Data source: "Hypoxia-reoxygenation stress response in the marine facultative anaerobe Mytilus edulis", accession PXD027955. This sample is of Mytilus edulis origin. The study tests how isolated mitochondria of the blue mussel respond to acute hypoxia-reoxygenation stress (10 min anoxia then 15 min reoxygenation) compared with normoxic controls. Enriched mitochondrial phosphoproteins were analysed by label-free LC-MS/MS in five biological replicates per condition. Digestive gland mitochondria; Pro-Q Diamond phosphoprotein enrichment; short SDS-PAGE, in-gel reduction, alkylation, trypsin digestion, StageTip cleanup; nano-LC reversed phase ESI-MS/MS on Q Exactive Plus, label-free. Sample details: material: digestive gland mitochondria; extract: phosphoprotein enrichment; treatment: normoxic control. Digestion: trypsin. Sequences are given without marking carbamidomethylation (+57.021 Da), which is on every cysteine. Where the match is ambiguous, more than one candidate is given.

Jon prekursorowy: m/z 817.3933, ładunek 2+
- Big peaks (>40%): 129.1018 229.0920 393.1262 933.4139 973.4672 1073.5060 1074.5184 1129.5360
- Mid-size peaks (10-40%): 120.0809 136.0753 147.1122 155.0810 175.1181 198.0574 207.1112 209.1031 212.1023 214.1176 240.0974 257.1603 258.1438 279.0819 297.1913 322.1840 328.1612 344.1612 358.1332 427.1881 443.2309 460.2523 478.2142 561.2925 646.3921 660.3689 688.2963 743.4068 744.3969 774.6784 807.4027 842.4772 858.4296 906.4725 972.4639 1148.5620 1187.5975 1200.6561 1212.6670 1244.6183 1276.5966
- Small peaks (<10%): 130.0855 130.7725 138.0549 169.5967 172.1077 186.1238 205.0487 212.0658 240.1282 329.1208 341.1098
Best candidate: NNEQELVM[+15.9949]VTNAQK
Estimated probability: 99%
Modified residues: oxidation on M8; Elemental formula: C66H112N20O26S; Error: -3.5 ppm; Source protein: RRBP1 (MEDL_53555, A0A8S3U509); Protein positions: 729-742; Taxon: Mytilus edulis; Stretches of unproven order: Q4-L6, N11-Q13
Matched peaks:
y1+	147.11
y4+	460.25
y5+	561.29
y6+	660.37
y7+	807.40
y8+	906.47
b2+	229.09
b3+	358.13
b9+	1073.51
y1-H2O+	129.10
y1-NH3+	130.09
y2-H2O+	257.16
y2-NH3+	258.14
y4-NH3+	443.23
y7-CH4SO+	743.41
y8-CH4SO+	842.48
b2-NH3+	212.07
b3-NH3+	341.11